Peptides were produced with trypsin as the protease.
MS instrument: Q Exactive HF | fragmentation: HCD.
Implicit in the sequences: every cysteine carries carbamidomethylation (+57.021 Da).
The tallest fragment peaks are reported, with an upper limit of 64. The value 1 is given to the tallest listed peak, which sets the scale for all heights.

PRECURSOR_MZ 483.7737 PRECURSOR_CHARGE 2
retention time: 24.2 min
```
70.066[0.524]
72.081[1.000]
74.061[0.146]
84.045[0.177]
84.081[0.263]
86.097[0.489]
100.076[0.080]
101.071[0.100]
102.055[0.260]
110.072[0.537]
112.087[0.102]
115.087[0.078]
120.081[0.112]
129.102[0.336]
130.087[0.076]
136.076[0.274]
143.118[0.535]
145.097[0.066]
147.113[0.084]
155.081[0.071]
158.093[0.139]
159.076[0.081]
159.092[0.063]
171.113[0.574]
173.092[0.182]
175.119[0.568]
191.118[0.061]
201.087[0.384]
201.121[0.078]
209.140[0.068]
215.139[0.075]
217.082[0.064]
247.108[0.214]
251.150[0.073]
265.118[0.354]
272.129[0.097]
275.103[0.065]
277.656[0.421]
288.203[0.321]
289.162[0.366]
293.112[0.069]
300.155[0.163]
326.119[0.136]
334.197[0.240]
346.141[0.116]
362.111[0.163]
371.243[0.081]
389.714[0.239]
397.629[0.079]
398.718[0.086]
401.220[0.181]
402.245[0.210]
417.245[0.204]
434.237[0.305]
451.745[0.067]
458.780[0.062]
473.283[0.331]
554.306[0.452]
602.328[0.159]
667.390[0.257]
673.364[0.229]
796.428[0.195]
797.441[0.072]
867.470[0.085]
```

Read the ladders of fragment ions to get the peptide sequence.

For precursor m/z 483.7737 and charge 2+: neutral mass 965.533 Da.

y ladder from the C-terminus, baseline water + proton = 19.018:
y1 175.119: +156.101 = R
y2 288.203: +113.084 = L/I
y3 417.245: +129.042 = E
y4 554.306: +137.061 = H
y5 667.390: +113.084 = L/I
y6 796.428: +129.038 = E
y7 867.470: +71.042 = A
MH+ exceeds the last y ion by 99.07, corresponding to V

b series, N-terminal end first, starting from the mass of a proton (1.007):
b2 171.113: +170.106 = tentatively A + V, or G + L/I, order unknown
b3 300.155: +129.042 = E

The peptide VAELHEIR is the match, with a theoretical mass of 965.529 Da. The steps do not tell L from I, so the letters chosen there are not shown by the ladders.

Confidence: 0.99
Explained peaks:
- V immonium, 72.08
- E-H2O immonium, 84.05
- L/I immonium, 86.10
- E immonium, 102.06
- H immonium, 110.07
- R-NH3 immonium, 112.09
- a2, 143.12
- y1-NH3, 158.09
- b2, 171.11
- internal AE-CO, 173.09
- y1, 175.12
- internal AE, 201.09
- internal LH, 251.15
- y4++, 277.66
- y2, 288.20
- b3, 300.16
- y5++, 334.20
- y6-H2O++, 389.71
- y6++, 398.72
- y3, 417.25
- y7++, 434.24
- y4, 554.31
- y5, 667.39
- y6, 796.43
- y7, 867.47